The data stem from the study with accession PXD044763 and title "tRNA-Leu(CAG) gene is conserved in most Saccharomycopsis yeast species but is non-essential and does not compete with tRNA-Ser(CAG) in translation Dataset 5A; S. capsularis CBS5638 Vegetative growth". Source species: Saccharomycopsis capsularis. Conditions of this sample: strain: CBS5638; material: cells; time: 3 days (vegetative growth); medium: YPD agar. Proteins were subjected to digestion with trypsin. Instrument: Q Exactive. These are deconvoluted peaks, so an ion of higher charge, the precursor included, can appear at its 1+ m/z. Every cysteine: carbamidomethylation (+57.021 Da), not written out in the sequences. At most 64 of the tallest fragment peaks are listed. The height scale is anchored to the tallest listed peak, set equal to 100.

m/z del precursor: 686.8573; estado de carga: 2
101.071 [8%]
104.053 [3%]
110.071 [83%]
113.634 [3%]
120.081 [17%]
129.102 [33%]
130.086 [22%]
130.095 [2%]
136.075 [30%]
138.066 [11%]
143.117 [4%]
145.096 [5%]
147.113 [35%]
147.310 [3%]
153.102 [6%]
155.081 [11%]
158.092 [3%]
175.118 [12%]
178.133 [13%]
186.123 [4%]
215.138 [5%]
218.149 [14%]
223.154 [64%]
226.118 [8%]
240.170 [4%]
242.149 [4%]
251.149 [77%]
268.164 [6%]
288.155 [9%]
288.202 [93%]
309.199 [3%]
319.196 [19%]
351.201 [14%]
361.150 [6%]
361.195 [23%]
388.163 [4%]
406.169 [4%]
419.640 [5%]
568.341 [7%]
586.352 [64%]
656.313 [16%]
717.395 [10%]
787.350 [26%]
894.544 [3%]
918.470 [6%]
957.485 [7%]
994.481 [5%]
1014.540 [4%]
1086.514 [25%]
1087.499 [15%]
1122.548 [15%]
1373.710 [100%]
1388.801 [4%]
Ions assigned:
y1: 147.11
y2: 218.15
y3: 319.20
y6: 586.35
y7: 717.40
y10: 1122.55
b2: 251.15
b5: 656.31
b6: 787.35
y1-H2O: 129.10
y1-NH3: 130.09
y6-H2O: 568.34
b3-H2O: 361.20
a2: 223.15
PG internal: 155.08
LT internal: 215.14
LQ internal: 242.15
PGL internal: 268.16
QNY internal: 406.17
imm. Q: 101.07
imm. M: 104.05
imm. H: 110.07
imm. Y: 136.08
Ranking:
#1 HLQNYMPGLTAK, almost certain, 99%
Formula: C61H97N17O17S
Mass error: +2.3 ppm
Cleavages seen: 6 of 11
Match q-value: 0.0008
Protein match: DNA topoisomerase I (DASC09_019720, A0AAV5QIL9)
Position in protein: 604-615